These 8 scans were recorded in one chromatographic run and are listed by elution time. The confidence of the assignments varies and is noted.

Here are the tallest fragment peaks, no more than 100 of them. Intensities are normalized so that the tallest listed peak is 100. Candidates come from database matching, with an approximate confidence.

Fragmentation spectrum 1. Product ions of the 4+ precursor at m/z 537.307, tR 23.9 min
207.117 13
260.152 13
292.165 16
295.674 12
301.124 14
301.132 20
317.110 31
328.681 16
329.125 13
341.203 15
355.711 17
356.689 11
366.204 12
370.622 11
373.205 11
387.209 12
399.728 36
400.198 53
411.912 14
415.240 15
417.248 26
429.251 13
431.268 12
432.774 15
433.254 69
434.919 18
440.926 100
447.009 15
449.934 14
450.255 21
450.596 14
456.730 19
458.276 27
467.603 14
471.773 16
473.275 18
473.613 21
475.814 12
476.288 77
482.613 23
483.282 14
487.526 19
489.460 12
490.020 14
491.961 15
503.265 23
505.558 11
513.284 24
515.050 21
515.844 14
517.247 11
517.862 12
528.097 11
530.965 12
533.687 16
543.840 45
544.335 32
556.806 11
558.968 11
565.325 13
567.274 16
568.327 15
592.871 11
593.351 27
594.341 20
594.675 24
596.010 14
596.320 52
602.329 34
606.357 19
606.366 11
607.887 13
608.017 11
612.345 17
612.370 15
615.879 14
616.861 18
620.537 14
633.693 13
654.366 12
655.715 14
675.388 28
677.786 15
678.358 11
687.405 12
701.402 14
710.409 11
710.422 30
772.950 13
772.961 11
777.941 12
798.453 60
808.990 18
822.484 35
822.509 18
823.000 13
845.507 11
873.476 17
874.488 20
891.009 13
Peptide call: AYKLPVKKQEYPVVHYLA
Assignment confidence: 90%
Competing matches: none found
Explained peaks: a2 at 207.117; y3 at 366.204; y7^2 at 399.728; int(VHY) at 400.198; int(PVVH) at 433.254; b11^3 at 450.255; b4-H2O at 458.276; b4 at 476.288; b12^3 at 482.613; y4 at 503.265; int(VHYL) at 513.284; b10^2 at 593.351; b15^3 at 594.341; b15^3+i at 594.675; int(PVVHY) at 596.320; y5 at 602.329; y6 at 701.402; int(PVKKQE) at 710.422; b13^2 at 772.950; y7 at 798.453; b14^2 at 822.484; b15^2 at 891.009

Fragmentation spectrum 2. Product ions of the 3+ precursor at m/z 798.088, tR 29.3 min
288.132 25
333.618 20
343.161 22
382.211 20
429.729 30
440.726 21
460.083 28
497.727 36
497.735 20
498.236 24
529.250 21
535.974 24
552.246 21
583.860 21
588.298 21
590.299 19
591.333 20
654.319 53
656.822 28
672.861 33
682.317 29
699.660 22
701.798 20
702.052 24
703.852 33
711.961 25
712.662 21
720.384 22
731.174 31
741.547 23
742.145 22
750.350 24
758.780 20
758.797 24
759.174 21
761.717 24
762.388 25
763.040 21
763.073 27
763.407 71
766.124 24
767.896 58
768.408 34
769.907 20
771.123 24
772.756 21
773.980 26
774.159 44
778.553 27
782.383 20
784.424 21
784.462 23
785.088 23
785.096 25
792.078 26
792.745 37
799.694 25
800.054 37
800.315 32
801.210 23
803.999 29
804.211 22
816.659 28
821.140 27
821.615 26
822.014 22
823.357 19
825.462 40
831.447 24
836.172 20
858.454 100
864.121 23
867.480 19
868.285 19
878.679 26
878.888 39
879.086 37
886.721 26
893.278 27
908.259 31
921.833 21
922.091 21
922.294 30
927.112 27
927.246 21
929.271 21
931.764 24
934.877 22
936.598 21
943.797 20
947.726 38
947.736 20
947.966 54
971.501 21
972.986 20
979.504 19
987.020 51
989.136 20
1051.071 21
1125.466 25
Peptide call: (ac)-SRELHDVDLAEVKPLVEKGES
Assignment confidence: 70%
Competing matches: none found
Explained peaks: y8^2 at 429.729; b8^2 at 497.735; b8^2+i at 498.236; b11^2 at 654.319; b12^2 at 703.852; b13^2 at 767.896; p-H2O^3 at 792.078; y8 at 858.454; b17^2 at 987.020; b18^2 at 1051.071

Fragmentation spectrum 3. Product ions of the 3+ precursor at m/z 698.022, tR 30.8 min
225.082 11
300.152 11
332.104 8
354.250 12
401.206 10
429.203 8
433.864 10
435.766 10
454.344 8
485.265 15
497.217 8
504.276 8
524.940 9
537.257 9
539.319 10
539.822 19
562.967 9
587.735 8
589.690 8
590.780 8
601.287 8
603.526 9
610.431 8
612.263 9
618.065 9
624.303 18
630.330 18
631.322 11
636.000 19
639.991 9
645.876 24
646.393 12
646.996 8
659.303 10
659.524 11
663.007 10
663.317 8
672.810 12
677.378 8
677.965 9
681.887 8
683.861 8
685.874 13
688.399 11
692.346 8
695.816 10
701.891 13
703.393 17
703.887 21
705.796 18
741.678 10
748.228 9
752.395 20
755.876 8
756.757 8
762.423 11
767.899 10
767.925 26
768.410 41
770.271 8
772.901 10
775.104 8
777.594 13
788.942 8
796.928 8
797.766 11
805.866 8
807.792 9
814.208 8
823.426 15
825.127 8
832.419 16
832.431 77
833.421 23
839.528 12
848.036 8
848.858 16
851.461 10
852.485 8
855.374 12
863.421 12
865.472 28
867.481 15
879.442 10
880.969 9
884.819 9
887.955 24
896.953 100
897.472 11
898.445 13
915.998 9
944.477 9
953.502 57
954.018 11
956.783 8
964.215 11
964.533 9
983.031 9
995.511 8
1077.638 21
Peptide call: DALEEEDNVLVLKKSNFE
Assignment confidence: 99%
Competing matches: none found
Explained peaks: b3 at 300.152; a4 at 401.206; b4 at 429.203; y9^2 at 539.319; y5 at 624.303; y16^3 at 636.000; y11^2 at 645.876; p-NH3^3 at 692.346; y12^2 at 703.393; y6 at 752.395; y13^2 at 767.899; y14-H2O^2 at 823.426; y14^2 at 832.431; y7 at 865.472; y15-H2O^2 at 887.955; y15^2 at 896.953; y16-H2O^2 at 944.477; y16^2 at 953.502; y8 at 964.533; y9 at 1077.638

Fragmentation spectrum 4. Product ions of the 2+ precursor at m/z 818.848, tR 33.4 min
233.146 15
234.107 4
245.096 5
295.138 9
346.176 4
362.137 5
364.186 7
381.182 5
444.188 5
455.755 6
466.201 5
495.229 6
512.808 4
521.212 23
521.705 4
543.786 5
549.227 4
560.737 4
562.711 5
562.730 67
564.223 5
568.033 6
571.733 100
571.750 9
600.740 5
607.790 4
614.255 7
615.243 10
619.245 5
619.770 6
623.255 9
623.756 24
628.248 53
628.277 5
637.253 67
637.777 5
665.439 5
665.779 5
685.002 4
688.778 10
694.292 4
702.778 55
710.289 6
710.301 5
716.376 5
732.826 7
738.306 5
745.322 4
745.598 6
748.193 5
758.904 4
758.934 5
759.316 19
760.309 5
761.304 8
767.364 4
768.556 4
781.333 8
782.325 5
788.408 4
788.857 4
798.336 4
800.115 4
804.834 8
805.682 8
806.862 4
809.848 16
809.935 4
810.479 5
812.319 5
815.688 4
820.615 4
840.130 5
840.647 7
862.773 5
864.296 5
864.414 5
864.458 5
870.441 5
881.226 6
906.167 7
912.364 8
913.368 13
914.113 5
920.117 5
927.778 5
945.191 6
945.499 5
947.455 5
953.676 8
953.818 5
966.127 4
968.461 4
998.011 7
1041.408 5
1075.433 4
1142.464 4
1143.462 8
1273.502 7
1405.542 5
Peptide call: PSQMEHAMETMMLT
Assignment confidence: 99%
Competing matches: none found
Explained peaks: y2 at 233.146; b3-H2O at 295.138; y3-H2O at 346.176; int(MET) at 362.137; y3 at 364.186; b4 at 444.188; y4 at 495.229; b9^2 at 521.212; b10-H2O^2 at 562.730; b10^2 at 571.733; b11-H2O^2 at 628.248; b11^2 at 637.253; b12^2 at 702.778; b6 at 710.289; b13^2 at 759.316; y13-H2O^2 at 761.304; b7 at 781.333; p-H2O^2 at 809.848; b8 at 912.364; b9 at 1041.408; b10 at 1142.464; b11 at 1273.502

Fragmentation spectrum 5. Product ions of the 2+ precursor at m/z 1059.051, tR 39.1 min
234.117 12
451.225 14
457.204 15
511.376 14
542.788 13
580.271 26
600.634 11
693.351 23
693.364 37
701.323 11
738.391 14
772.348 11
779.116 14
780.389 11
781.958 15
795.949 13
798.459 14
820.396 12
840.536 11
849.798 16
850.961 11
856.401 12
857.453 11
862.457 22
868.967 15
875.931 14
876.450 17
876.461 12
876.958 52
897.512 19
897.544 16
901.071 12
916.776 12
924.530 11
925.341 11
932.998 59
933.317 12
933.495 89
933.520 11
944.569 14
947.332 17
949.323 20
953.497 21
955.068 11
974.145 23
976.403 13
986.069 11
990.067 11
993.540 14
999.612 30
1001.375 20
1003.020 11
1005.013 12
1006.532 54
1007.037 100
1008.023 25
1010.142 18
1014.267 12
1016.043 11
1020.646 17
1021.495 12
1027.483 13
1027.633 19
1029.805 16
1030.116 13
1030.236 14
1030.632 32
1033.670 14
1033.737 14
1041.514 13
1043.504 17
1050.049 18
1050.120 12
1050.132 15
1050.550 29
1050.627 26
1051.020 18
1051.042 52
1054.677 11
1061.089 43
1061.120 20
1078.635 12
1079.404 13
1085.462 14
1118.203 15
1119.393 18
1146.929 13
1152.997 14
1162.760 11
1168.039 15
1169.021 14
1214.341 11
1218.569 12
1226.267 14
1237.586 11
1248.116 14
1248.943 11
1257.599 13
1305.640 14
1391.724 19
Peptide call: IHEAEISNQPLSRLYLFS
Assignment confidence: 90%
Competing matches: none found
Explained peaks: b4 at 451.225; b5 at 580.271; b6 at 693.351; b13^2 at 738.391; b7 at 780.389; y6 at 798.459; b15^2 at 876.461; b16^2 at 932.998; b16^2+i at 933.495; b17^2 at 1006.532; b17^2+i at 1007.037; p-H2O^2 at 1050.049; p-NH3^2 at 1050.550

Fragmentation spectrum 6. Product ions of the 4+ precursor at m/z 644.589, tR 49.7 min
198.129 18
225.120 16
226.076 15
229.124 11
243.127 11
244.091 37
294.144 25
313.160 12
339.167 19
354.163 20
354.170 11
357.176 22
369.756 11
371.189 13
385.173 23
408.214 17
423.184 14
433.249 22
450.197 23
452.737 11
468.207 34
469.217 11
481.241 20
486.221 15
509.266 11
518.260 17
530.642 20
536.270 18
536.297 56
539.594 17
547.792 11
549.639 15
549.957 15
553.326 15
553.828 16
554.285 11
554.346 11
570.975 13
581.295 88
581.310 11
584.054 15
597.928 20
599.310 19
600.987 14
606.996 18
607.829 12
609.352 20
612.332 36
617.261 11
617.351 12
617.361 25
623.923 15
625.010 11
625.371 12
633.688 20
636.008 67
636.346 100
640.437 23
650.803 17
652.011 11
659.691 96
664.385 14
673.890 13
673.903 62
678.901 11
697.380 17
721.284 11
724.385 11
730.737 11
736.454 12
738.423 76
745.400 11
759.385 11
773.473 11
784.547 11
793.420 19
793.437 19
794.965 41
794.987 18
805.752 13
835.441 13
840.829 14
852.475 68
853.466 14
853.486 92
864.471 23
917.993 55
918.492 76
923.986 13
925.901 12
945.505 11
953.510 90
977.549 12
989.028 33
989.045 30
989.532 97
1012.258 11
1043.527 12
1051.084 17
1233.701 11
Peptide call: ELENLAAMDLELQKIAEKFSQR-(amid)
Assignment confidence: 90%
Competing matches: none found
Explained peaks: b2-H2O at 225.120; int(EN) at 244.091; int(LEN-H2O) at 339.167; b3-H2O at 354.163; int(LEN) at 357.176; int(ELQ) at 371.189; b4-H2O at 468.207; b4 at 486.221; y4 at 536.297; y9^2 at 553.326; y9^2+i at 553.828; b5-H2O at 581.295; b5 at 599.310; y15^3 at 612.332; y10^2 at 617.361; y16^3 at 636.008; y16^3+i at 636.346; y17^3 at 659.691; y5 at 664.385; y11^2 at 673.903; y18^3 at 697.380; y12^2 at 738.423; y6 at 793.437; y13^2 at 794.965; y14^2 at 852.475; y7 at 864.471; y15^2 at 917.993; y15^2+i at 918.492; y16^2 at 953.510; y8 at 977.549; y17^2 at 989.028; y10 at 1233.701

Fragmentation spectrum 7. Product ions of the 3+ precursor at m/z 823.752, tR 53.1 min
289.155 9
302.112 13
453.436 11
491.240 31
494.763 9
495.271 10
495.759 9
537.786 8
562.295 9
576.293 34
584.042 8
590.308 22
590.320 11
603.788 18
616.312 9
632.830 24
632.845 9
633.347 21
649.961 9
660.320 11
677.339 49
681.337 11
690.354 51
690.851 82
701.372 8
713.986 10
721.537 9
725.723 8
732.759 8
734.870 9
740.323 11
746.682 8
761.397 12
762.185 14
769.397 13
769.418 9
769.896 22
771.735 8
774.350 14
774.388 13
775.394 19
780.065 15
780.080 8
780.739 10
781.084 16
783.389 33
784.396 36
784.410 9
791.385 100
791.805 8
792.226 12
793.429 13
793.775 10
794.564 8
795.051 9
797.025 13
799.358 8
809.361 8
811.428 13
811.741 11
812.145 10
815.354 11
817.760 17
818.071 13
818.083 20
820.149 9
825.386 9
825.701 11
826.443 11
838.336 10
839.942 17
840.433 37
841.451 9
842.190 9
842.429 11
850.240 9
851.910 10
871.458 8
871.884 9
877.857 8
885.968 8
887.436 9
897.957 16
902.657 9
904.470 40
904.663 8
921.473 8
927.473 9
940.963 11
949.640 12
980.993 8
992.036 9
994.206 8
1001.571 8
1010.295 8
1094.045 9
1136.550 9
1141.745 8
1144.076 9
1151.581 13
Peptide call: PSVFTRVSNYIDWINSVMARN
Assignment confidence: 90%
Competing matches: none found
Explained peaks: y4 at 491.240; b9^2 at 494.763; b10^2 at 576.293; y5 at 590.308; b11^2 at 632.845; y6-NH3 at 660.320; y6 at 677.339; b12-H2O^2 at 681.337; b12^2 at 690.354; b12^2+i at 690.851; y7-NH3 at 774.350; b13-H2O^2 at 774.388; b13^2 at 783.389; y7 at 791.385; p-H2O^3 at 817.760; p-NH3^3 at 818.071; b14^2 at 839.942; y8-NH3 at 887.436; y8 at 904.470; b17-H2O^2 at 980.993; b10 at 1151.581

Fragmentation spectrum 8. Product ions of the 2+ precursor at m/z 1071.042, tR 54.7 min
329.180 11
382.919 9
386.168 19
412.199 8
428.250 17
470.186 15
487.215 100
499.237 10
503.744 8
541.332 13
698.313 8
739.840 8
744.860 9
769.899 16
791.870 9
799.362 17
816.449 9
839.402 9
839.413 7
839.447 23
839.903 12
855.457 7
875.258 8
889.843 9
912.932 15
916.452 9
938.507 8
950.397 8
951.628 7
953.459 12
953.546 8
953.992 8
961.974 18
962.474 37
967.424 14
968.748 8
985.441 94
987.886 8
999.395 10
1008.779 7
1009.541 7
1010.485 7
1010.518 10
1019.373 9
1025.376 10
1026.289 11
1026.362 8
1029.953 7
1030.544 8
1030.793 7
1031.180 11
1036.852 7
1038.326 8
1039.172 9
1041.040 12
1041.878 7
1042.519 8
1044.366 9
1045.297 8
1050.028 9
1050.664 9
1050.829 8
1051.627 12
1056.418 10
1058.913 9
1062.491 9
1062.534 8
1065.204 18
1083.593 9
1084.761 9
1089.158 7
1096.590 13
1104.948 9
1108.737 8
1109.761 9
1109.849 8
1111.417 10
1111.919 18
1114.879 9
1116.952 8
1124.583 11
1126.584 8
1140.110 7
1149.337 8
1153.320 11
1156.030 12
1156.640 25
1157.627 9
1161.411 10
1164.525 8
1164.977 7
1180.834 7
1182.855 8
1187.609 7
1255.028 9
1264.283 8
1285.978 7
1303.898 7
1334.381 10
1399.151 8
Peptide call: GQEATPNTWPWQVSLQVLS
Assignment confidence: 90%
Competing matches: none found
Explained peaks: int(SLQ) at 329.180; b4 at 386.168; int(PWQ) at 412.199; y4-H2O at 428.250; b5-NH3 at 470.186; b5 at 487.215; y5-H2O at 541.332; b7 at 698.313; b8 at 799.362; b9-H2O at 967.424; b9 at 985.441; p-NH3^2 at 1062.534; y10 at 1156.640

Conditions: Taxon: Mus musculus. Sample preparation did not include digestion with a protease. Instrument for these spectra: timsTOF HT.